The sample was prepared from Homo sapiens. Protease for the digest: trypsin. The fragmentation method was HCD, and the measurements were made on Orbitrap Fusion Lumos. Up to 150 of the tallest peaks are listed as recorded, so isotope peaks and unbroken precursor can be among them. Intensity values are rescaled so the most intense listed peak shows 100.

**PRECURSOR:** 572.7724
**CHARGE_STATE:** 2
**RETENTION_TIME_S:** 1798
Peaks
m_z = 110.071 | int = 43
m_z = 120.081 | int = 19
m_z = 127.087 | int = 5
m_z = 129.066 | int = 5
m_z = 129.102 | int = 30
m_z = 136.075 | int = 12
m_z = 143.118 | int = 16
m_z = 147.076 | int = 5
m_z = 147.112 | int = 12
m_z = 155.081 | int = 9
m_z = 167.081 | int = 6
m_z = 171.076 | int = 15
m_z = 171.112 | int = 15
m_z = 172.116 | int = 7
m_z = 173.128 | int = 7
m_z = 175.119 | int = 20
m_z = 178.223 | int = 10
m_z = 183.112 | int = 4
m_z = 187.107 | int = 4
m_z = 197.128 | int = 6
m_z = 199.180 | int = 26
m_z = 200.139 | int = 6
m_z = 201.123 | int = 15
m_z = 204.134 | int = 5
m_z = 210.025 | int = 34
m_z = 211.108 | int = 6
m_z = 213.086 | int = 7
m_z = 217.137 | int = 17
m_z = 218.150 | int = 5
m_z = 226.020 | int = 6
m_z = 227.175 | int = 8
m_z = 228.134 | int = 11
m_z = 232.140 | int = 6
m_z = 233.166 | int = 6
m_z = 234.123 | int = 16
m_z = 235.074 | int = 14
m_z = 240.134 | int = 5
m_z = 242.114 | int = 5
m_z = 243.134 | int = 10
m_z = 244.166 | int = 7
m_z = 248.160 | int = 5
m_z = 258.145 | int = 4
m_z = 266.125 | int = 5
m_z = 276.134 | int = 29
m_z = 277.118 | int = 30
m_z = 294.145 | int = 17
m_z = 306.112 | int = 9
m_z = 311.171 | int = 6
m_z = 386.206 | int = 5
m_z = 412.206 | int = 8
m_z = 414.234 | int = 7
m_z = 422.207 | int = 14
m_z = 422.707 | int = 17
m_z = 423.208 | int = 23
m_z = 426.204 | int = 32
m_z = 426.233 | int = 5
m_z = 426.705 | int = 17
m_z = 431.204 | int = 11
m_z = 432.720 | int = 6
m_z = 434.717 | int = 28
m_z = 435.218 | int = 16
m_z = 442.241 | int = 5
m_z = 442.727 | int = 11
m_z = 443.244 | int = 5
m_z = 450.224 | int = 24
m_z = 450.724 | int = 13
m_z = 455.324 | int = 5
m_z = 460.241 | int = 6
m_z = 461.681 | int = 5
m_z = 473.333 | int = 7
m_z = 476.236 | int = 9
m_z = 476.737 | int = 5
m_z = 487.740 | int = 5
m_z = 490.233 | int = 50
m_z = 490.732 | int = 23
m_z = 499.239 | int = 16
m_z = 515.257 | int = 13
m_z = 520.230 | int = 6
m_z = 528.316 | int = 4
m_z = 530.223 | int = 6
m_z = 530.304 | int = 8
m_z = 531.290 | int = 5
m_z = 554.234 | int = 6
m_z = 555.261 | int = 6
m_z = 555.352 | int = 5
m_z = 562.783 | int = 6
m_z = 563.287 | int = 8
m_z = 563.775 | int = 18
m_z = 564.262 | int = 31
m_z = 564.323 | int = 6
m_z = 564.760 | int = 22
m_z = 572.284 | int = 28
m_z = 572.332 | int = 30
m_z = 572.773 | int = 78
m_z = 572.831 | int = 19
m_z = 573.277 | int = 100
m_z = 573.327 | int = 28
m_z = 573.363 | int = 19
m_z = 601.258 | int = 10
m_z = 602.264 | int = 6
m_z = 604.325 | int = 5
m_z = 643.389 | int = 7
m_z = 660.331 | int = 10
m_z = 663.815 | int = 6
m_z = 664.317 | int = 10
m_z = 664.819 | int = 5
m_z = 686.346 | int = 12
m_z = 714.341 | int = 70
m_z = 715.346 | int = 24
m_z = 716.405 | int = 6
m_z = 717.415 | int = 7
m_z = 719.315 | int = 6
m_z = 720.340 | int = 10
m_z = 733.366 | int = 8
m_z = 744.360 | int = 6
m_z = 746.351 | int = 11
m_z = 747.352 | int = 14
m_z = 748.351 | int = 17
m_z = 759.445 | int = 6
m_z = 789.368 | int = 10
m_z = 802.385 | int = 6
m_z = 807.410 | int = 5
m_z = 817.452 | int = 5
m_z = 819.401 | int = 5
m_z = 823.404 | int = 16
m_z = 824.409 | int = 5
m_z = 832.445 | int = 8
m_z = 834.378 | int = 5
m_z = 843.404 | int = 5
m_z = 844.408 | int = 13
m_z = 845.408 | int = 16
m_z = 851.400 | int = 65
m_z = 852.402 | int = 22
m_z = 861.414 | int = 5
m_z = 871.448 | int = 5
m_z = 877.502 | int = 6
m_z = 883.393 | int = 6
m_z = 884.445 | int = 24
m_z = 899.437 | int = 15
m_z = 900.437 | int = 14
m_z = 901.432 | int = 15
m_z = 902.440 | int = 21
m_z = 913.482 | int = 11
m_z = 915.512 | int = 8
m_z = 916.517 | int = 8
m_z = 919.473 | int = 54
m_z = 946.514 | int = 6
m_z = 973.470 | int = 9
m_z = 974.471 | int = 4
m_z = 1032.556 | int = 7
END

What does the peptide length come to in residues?
9 residues.

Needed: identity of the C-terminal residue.
Phenylalanine, symbol F.

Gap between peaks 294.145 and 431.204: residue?
The residue matching the gap of 137.059 is histidine (H), residue mass 137.059.

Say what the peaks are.
573.277 [p^2 iso1]; 572.773 [p^2]; 714.341 [b6]; 851.400 [b7]; 490.233 [b8^2]; 110.071 [H immonium]; 426.204 [b7^2]; 564.262 [p-17^2]; 277.118 [y2-17]; 276.134 [y2-18]; 715.346 [b6 iso1]; 490.732 [b8^2 iso1]; 852.402 [b7 iso1]; 564.760 [p-17^2 iso1]; 120.081 [F immonium]; 426.705 [b7^2 iso1]; 294.145 [y2]; 823.404 [a7]; 515.257 [y8^2]; 686.346 [a6]; 431.204 [y3]; 601.258 [b5]; 602.264 [b5 iso1]; 530.223 [b4]; 744.360 [y6]; 834.378 [b7-17]; 824.409 [a7 iso1]

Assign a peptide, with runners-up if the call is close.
{"DREEALHQF": "99%"}

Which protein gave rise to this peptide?
ATP-dependent RNA helicase DDX3X (DDX3X, O00571), residues 479 to 487 (not unique: other genes encoding it, 1).

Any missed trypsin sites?
The chain stayed uncut after R2, which makes 1.

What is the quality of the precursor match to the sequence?
Error in ppm: -0.6 (calculated m/z 572.7727).